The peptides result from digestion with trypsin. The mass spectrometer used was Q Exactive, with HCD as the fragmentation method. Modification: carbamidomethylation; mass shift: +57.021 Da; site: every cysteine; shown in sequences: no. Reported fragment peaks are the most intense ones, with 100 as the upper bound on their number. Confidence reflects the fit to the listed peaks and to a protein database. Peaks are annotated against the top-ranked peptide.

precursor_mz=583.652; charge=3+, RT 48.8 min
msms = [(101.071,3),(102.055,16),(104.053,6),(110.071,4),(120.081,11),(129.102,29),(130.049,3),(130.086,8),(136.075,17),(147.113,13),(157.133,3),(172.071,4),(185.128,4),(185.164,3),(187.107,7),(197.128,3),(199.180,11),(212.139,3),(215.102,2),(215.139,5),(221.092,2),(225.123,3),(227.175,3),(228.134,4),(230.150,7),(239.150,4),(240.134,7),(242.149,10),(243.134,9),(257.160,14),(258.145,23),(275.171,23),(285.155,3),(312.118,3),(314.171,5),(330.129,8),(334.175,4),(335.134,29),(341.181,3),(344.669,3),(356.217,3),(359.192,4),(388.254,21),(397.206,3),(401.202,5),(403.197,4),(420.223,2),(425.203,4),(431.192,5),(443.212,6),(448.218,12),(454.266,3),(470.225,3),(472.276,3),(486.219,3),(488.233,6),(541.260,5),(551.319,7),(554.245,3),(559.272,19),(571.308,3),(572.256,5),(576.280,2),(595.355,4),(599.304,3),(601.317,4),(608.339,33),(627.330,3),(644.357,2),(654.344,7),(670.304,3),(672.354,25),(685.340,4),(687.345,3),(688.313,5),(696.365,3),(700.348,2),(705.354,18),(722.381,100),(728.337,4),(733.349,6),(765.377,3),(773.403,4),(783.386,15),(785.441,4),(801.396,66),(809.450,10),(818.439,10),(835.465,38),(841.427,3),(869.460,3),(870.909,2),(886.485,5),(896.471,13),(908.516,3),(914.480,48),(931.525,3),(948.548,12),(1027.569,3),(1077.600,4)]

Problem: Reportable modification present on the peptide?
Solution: Negative.

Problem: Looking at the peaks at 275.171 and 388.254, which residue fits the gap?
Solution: That is a gap of 113.083, so it matches leucine or isoleucine (L/I) (residue mass 113.084).

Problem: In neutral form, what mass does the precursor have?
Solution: (m/z − 1.00728) × 3 = 1747.934 Da.

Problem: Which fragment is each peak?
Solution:
ion	m/z
y1	147.113
y2	275.171
y3	388.254
y4	551.319
y5	608.339
y6	722.381
y7	835.465
y8	948.548
y9	1077.600
b2	230.150
b3	359.192
b4	488.233
b5	559.272
b6	672.354
b7	801.396
b7 2+	401.202
b8	914.480
b9	1027.569
b10 2+	571.308
y1-H2O	129.102
y1-NH3	130.086
y2-H2O	257.160
y2-NH3	258.145
y6-NH3	705.354
y7-NH3	818.439
y8-NH3	931.525
b2-H2O	212.139
b3-H2O	341.181
b4-H2O	470.225
b5-H2O	541.260
b6-H2O	654.344
b7-H2O	783.386
b8-H2O	896.471
a6	644.357
a7	773.403
a8	886.485
int(AL-CO)	157.133
int(NG)	172.071
int(AL)	185.128
int(LI-CO)	199.180
int(LE-CO)	215.139
int(GY)	221.092
int(LE-H2O)	225.123
int(LI)	227.175
int(IN)	228.134
int(IQ)	242.149
int(LE)	243.134
int(ING)	285.155
int(EEA-H2O)	312.118
int(EAL)	314.171
int(EEA)	330.129
int(GYI)	334.175
int(NGY)	335.134
int(LEL)	356.217
int(EEAL)	443.212
int(INGY)	448.218
imm Q	101.071
imm E	102.055
imm Y	136.075

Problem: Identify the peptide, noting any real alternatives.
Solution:
#1 TKEEALELINGYIQK: very high, 99%

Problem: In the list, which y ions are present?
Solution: y1, y2, y3, y4, y5, y6, y7, y8 and y9.

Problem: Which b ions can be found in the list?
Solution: b2, b3, b4, b5, b6, b7, b8, b9 and b10.

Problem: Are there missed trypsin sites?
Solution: missed=1; after K2.